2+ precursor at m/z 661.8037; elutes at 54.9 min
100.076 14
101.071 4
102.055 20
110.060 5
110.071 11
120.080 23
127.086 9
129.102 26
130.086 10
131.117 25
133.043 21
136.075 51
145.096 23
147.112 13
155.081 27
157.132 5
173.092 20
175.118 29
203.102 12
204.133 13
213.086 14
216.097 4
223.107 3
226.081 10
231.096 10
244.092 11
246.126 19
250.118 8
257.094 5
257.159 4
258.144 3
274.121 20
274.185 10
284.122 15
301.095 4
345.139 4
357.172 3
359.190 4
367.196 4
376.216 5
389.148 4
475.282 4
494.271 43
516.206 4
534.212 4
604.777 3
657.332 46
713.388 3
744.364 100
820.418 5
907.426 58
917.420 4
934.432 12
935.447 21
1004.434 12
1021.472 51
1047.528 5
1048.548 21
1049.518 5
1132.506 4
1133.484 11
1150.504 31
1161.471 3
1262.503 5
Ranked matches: {"ATENYSYGYVR": 0.99}
Precursor mass error: -0.8 ppm
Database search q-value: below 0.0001
Protein: SLC30A5_7 (MEDL_24828, A0A8S3RVP8)
Location: 91-101
Species: Mytilus edulis
Order not fixed by the main ion series: A1-T2, G8-Y9
Fragment matches:
100.076 14 unknown
101.071 4 unknown
102.055 20 imm. E
110.060 5 unknown
110.071 11 unknown
120.080 23 unknown
127.086 9 unknown
129.102 26 unknown
130.086 10 unknown
131.117 25 unknown
133.043 21 unknown
136.075 51 imm. Y
145.096 23 a2
147.112 13 unknown
155.081 27 b2-18
157.132 5 unknown
173.092 20 b2
175.118 29 y1
203.102 12 TE-28 internal
204.133 13 unknown
213.086 14 TE-18 internal
216.097 4 EN-28 internal
223.107 3 unknown
226.081 10 EN-18 internal
231.096 10 TE internal
244.092 11 EN internal
246.126 19 unknown
250.118 8 unknown
257.094 5 unknown
257.159 4 y2-17
258.144 3 unknown
274.121 20 unknown
274.185 10 y2
284.122 15 b3-18
301.095 4 unknown
345.139 4 TEN internal
357.172 3 unknown
359.190 4 unknown
367.196 4 unknown
376.216 5 unknown
389.148 4 unknown
475.282 4 unknown
494.271 43 y4
516.206 4 unknown
534.212 4 unknown
604.777 3 unknown
657.332 46 y5
713.388 3 unknown
744.364 100 y6
820.418 5 unknown
907.426 58 y7
917.420 4 unknown
934.432 12 unknown
935.447 21 unknown
1004.434 12 y8-17
1021.472 51 y8
1047.528 5 unknown
1048.548 21 unknown
1049.518 5 unknown
1132.506 4 y9-18
1133.484 11 y9-17
1150.504 31 y9
1161.471 3 unknown
1262.503 5 unknown

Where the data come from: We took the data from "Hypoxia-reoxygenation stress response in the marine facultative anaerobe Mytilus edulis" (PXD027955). In terms of species, the sample is from Mytilus edulis. Sample conditions: material: digestive gland mitochondria; extract: phosphoprotein enrichment; treatment: normoxic control. Digestion was done with trypsin. The data come from Q Exactive.